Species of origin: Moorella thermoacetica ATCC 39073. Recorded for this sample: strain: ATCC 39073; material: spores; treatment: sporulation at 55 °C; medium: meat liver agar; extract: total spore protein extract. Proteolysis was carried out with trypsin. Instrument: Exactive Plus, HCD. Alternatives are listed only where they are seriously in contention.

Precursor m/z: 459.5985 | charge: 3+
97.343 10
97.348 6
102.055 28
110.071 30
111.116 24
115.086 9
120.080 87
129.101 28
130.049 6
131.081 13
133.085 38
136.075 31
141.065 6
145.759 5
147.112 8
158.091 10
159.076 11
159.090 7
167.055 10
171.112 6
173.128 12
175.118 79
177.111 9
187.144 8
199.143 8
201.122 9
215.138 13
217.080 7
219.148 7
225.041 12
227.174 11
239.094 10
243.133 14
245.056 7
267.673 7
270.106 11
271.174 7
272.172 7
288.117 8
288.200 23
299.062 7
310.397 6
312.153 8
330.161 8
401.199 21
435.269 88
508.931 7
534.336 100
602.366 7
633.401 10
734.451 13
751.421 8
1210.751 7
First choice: ASEILETVVFIR
Confidence: tentative
Other contenders: ASEILETVVFLR [tentative]
Identified fragments for the first candidate: 175.118: y1; 288.200: y2; 435.269: y3; 534.336: y4; 267.673: y4++; 633.401: y5; 734.451: y6; 159.076: b2; 288.117: b3; 401.199: b4; 158.091: y1-NH3; 271.174: y2-NH3; 141.065: b2-H2O; 270.106: b3-H2O; 131.081: a2; 173.128: internal TV-CO; 199.143: internal VV; 201.122: internal TV; 215.138: internal EI-CO; 217.080: internal SE; 227.174: internal IL; 243.133: internal EI; 312.153: internal SEI-H2O; 330.161: internal SEI; 102.055: imm(E); 120.080: imm(F)